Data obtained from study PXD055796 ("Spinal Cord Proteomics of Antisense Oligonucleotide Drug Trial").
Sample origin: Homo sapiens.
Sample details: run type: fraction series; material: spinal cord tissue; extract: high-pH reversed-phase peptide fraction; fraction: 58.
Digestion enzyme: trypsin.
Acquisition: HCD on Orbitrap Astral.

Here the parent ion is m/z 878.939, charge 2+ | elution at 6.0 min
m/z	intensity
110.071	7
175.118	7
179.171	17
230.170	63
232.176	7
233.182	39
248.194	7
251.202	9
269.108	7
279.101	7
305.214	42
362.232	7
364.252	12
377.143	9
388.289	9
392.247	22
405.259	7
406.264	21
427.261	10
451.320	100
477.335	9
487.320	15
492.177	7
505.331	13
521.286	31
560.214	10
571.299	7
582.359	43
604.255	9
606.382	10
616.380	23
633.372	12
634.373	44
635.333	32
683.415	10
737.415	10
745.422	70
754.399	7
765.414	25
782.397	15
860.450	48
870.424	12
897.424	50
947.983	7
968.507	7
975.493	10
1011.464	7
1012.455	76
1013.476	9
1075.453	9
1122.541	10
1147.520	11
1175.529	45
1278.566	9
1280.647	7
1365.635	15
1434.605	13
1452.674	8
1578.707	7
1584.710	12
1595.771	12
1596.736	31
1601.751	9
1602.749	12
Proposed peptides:
1) [+304.2071]-SENFDDYMK[+304.2071] (99%)
Modifications: a TMTpro tag on the N-terminus and a TMTpro tag on K9
Elemental formula: C65[13C]14H119N13[15N]4O25S
Theoretical neutral mass: 1755.8635 Da
Bond coverage: 8 of 8
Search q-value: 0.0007
Stretches of unproven order: none
Assignments: [(305.214, "tag ion"), (364.252, "a1"), (377.143, "int. NFD"), (392.247, "b1"), (451.320, "y1"), (521.286, "b2"), (582.359, "y2"), (635.333, "b3"), (745.422, "y3"), (782.397, "b4"), (860.450, "y4"), (870.424, "prec-NH3²⁺"), (897.424, "b5"), (975.493, "y5"), (1012.455, "b6"), (1122.541, "y6"), (1147.520, "a7"), (1175.529, "b7"), (1365.635, "y8")]